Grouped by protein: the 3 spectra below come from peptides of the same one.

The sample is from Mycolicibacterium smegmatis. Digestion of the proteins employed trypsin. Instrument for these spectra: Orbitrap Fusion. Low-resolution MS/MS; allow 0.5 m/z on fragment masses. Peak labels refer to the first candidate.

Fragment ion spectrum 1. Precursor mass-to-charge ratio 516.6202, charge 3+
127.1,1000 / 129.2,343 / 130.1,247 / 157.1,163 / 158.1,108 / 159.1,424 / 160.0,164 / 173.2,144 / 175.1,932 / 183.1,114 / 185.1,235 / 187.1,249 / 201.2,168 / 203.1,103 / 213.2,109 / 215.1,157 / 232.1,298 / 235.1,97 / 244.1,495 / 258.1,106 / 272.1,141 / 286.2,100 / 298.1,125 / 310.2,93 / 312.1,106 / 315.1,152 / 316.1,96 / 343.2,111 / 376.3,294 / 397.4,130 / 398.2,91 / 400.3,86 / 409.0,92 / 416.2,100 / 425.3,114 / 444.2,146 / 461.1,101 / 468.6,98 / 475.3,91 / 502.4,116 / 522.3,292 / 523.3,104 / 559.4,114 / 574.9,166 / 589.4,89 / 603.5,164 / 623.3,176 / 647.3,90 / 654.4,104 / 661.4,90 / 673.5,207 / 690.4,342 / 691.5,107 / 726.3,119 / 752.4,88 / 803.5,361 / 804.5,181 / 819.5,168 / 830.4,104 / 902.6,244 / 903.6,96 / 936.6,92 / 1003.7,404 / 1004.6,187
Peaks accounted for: y4 (475.3); y5 (603.5); y6 (690.4); y7 (803.5); y8 (902.6); y9 (1003.7); y9 2+ (502.4); b2 (203.1); y1-H2O (129.2); b2-H2O (185.1); a2 (175.1); a3 (232.1); y13 2+ or y6-NH3 (673.5); y6 isotope (691.5); y7 isotope (804.5); y8 isotope (903.6); y9 isotope (1004.6)
Candidate: AMGADVTVLSQSLKK (high)

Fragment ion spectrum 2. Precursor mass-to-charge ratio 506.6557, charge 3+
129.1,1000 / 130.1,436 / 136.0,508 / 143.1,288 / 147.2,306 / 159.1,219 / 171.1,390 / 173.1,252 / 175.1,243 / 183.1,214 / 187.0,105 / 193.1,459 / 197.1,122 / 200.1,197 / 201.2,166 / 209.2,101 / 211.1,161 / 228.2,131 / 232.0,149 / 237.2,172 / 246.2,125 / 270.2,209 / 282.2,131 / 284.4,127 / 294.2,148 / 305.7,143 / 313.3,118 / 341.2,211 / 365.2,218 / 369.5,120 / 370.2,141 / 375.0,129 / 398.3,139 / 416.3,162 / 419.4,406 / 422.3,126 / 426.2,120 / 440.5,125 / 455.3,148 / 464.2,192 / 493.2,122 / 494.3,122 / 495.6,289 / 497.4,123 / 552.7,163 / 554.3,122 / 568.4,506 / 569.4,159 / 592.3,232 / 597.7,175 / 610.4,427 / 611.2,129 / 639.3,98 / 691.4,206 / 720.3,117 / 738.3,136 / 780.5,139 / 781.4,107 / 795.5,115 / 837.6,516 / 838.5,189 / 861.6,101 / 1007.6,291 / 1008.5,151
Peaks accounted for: y1 (147.2); y2 (246.2); y4 (416.3); y6 (610.4); y6 2+ (305.7); y8 (780.5); y9 (837.6); y9 2+ (419.4); y11 (1007.6); b2 (228.2); b6 (568.4); b9 (795.5); y1-H2O (129.1); b3-NH3 (282.2); b6 isotope (569.4); y6 isotope (611.2); y9 isotope (838.5); y11 isotope (1008.5)
Candidate: KVAVIGLGGLGHVAVK (high)

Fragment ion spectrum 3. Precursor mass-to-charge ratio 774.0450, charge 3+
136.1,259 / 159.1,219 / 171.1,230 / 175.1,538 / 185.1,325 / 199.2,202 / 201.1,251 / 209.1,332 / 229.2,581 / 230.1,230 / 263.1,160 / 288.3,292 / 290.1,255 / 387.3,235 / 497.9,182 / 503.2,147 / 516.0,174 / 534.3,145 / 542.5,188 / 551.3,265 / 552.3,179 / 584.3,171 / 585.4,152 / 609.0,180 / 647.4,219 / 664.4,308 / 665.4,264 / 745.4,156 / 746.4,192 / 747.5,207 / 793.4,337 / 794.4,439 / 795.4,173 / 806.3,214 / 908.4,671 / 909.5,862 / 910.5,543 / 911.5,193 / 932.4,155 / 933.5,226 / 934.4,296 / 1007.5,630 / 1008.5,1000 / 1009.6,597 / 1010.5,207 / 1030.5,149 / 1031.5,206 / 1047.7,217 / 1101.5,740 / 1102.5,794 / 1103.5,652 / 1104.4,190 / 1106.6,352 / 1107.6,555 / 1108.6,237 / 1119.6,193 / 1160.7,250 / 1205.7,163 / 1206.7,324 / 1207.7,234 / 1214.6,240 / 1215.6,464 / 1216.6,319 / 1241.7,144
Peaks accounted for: y1 (175.1); y2 (288.3); y3 (387.3); y5 (664.4); y6 (793.4); y7 (908.4); y8 (1007.5); y9 (1106.6); b11 (1030.5); b11 2+ (516.0); b12 (1101.5); b12 2+ (551.3); b13 (1214.6); y5-NH3 (647.4); imm Y (136.1)
Candidate: DGTPTHGGYSGAIVVDENYVLR (high)

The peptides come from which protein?
NADP-dependent alcohol dehydrogenase C 1 (adhc1, P0CH36).

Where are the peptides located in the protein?
DGTPTHGGYSGAIVVDENYVLR (123-144), KVAVIGLGGLGHVAVK (178-193), AMGADVTVLSQSLKK (197-211).

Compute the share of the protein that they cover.
53 of 349 residues, which is 15%.